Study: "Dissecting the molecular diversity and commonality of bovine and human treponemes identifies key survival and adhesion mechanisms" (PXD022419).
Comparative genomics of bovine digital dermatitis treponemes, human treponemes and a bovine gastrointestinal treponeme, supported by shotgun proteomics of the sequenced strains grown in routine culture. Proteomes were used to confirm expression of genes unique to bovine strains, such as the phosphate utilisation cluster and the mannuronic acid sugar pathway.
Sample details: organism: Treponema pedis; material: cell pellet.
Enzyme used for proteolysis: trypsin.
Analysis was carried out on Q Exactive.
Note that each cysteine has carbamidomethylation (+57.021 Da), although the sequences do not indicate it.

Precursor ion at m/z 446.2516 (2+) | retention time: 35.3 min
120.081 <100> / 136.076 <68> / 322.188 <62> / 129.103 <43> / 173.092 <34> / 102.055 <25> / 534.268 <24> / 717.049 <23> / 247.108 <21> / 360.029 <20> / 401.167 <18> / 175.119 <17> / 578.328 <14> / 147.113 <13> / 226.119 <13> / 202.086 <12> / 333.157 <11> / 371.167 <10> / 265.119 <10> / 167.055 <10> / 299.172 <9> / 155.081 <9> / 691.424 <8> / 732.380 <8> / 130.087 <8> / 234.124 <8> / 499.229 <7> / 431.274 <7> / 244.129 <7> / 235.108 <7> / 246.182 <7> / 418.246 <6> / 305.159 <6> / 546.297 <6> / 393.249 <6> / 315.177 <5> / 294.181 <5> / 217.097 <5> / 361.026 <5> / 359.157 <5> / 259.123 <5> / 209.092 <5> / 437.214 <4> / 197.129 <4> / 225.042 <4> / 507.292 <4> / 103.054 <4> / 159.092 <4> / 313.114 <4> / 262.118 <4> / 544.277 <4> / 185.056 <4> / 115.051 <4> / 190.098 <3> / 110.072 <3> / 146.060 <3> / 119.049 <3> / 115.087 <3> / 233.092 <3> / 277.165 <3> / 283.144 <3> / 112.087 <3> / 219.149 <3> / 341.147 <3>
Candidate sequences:
- AEIANFVK (confident)
Molecular formula: C41H66N10O12
From protein: Glycine reductase complex protein GrdC (grdC, S6A7X5)
Residues: 407-414
Measured neutral mass: 890.489 Da
Residues the ladder does not order: A1-E2
What each peak is: E immonium = 102.055, F immonium = 120.081, y1-H2O = 129.103, y1-NH3 = 130.087, y1 = 147.113, a2 = 173.092, y2 = 246.182, internal-IAN = 299.172, internal-ANF = 333.157, y3 = 393.249, y4 = 507.292, y5 = 578.328, y6 = 691.424